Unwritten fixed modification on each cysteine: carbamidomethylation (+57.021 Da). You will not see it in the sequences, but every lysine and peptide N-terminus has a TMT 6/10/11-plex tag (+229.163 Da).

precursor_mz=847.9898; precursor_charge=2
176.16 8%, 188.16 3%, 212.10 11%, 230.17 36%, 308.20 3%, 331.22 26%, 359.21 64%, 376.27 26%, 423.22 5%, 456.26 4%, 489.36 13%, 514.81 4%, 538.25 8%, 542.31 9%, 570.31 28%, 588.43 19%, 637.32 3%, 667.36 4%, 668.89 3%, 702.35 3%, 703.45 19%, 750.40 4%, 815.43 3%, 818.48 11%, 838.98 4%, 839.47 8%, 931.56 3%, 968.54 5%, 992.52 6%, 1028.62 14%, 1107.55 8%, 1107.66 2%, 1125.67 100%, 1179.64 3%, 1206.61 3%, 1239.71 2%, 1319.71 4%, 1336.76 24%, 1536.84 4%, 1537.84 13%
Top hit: EPNPPIDDVIK (almost certain)
Modifications: only the fixed ones; Chemical formula: C71[13C]8H129N15[15N]2O23; Calculated mass: 1693.9656 Da; Mass error: -0.3 ppm; Explained intensity: 91%; Bonds covered: 10 of 10; Protein match: Importin subunit alpha (NEMVEDRAFT_v1g169201, A7SD78); Organism: Nematostella vectensis; Neutral mass: 1693.965 Da; Order not fixed by the main ion series: none
Labelled peaks:
mz,ion
376.27,y1
489.36,y2
588.43,y3
703.45,y4
818.48,y5
931.56,y6
1028.62,y7
514.81,y7++
1125.67,y8
1239.71,y9
1336.76,y10
668.89,y10++
359.21,b1
456.26,b2
570.31,b3
667.36,b4
992.52,b7
1107.55,b8
1206.61,b9
1319.71,b10
1107.66,y8-H2O
331.22,a1
542.31,a3
838.98,precursor-H2O++
839.47,precursor-NH3++
212.10,PN internal
308.20,PPI internal
423.22,PPID internal
538.25,PPIDD internal
637.32,PPIDDV internal
230.17,whole tag

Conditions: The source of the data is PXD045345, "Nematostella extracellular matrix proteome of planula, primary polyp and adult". Organism(s): Nematostella vectensis. The digest was prepared with trypsin. The mass spectrometer used for acquisition was Q Exactive.